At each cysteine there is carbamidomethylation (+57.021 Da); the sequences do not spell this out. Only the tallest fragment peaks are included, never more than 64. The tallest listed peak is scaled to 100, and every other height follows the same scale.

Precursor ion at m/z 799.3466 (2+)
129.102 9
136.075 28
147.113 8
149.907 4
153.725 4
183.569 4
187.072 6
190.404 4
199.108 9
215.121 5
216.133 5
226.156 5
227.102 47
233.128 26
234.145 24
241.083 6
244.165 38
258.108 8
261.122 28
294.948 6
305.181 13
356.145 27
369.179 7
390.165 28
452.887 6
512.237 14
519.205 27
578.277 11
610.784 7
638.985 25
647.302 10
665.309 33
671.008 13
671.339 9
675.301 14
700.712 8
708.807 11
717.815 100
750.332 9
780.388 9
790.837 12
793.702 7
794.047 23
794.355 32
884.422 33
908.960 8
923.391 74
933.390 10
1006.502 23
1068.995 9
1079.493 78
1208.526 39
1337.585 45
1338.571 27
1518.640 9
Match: YPEEGVEESSGEASK
Certainty: 0.99
Also possible: none
Modifications: none; Molecular formula: C66H100N16O30; Calculated mass: 1596.6791 Da; Precursor error: -0.3 ppm; Matched intensity: 72%; Cleavages seen: 11 of 14; From protein: DNA excision repair protein ERCC-6-like (ERCC6L, Q2NKX8); Residues whose order the peaks leave open: G5-V6, S10-E12
Matched peaks: {"y14++": 717.815, "y11": 1079.493, "y9": 923.391, "internal PE": 227.102, "y13": 1337.585, "y12": 1208.526, "y7": 665.309, "y8": 794.355, "b2": 261.122, "imm Y": 136.075, "b3": 390.165, "internal PEE": 356.145, "b4": 519.205, "a2": 233.128, "y2": 234.145, "b6": 675.301, "internal PEEGV": 512.237, "y3": 305.181, "precursor-NH3++": 790.837, "y14-H2O++": 708.807, "y6": 578.277, "y7-H2O": 647.302, "b8": 933.390, "y1-H2O": 129.102, "internal PE-CO": 199.108, "internal GEA": 258.108, "y1": 147.113, "internal EG": 187.072, "y2-H2O": 216.133}

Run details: Organism(s): Homo sapiens. Fragmentation technique: HCD.